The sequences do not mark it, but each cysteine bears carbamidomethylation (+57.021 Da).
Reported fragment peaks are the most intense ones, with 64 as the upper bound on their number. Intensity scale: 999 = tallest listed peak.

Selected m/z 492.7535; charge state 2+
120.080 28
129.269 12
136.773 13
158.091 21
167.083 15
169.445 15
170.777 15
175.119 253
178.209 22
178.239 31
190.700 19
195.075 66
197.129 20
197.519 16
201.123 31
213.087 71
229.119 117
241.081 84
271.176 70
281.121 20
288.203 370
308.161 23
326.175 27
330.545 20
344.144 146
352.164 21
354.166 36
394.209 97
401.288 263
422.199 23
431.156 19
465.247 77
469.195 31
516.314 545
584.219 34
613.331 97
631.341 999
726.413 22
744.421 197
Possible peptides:
1. [-17.0265]-QELDDILR, almost certain
Monoisotopic mass: 983.4924 Da; Mass error: +0.1 ppm; Intensity explained: 86%; Measured neutral mass: 983.492 Da
What each peak is: y(5) 631.341, y(4) 516.314, y(2) 288.203, y(3) 401.288, y(1) 175.119, y(6) 744.421, LDD internal 344.144, LD internal 229.119, y(5)-H2O 613.331, b(2) 241.081, a(2) 213.087, y(2)-NH3 271.176, b(3) 354.166, b(5) 584.219, b(4) 469.195, LD-CO internal 201.123, a(3) 326.175, y(6)-H2O 726.413, y(1)-NH3 158.091

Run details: The study's record names Spodoptera frugiperda and Trichoplusia ni. Conditions of this sample: strain: High Five; material: cells; extract: tryptic peptides, high pH reversed-phase prefractionated; method: MaxQuant Andromeda peak list, HCD FTMS. Proteins were cut into peptides with trypsin. Fragment m/z values are singly charged equivalents where a charge could be assigned, and as recorded otherwise.